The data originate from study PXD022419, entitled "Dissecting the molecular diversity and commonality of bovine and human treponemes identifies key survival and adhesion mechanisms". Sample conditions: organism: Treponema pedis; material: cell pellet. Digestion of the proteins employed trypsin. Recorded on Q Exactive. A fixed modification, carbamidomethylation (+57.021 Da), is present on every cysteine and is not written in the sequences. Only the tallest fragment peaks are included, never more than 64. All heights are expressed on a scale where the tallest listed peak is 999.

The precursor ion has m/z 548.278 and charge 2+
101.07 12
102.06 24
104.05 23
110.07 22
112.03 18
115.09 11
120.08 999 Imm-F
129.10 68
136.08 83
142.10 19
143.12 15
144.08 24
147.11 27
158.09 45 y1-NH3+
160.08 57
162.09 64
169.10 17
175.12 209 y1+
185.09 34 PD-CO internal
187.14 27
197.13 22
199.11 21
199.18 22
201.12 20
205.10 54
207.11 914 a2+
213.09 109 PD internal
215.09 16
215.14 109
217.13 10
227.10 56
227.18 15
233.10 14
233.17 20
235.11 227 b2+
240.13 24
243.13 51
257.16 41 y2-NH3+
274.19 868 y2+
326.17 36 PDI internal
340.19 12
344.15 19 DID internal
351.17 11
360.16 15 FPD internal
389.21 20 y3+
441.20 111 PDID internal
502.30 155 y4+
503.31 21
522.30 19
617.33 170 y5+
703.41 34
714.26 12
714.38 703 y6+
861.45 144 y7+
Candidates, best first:
* SFFPDIDVR - near certain, 99%
PTMs: none
Molecular formula: C51H74N12O15
Monoisotopic mass: 1094.5397 Da
Matched intensity: 82%
Cleavages seen: 7 of 8
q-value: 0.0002
Protein match: Aldehyde dehydrogenase (TPE_1189, S6A8E4)
Location: 433-441
Order not fixed by the main ion series: S1-F2